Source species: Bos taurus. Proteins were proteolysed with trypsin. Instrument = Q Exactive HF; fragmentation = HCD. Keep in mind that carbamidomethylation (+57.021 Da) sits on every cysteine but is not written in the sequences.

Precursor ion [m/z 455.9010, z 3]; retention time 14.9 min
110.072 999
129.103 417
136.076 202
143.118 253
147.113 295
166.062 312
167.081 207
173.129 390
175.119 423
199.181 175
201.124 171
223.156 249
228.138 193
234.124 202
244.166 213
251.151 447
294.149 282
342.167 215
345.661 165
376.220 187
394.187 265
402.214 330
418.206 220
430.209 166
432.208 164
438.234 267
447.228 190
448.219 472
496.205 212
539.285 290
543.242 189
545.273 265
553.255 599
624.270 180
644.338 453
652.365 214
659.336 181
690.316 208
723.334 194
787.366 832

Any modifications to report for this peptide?
Negative.

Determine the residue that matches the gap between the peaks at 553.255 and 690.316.
Observed difference: 137.061. Matching residue: histidine (H). Residue mass: 137.059.

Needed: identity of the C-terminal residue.
Arginine, symbol R.

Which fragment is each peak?
- 175.119: y1 +R
- 553.255: y4 +ACF
- 690.316: y5 +H
- 345.661: y5++
- 787.366: y6 +P
- 394.187: y6++
- 418.206: y10+++
- 251.151: b2 +LH
- 223.156: a2
- 110.072: immonium H

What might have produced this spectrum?
LHSLQPHACFR (0.99)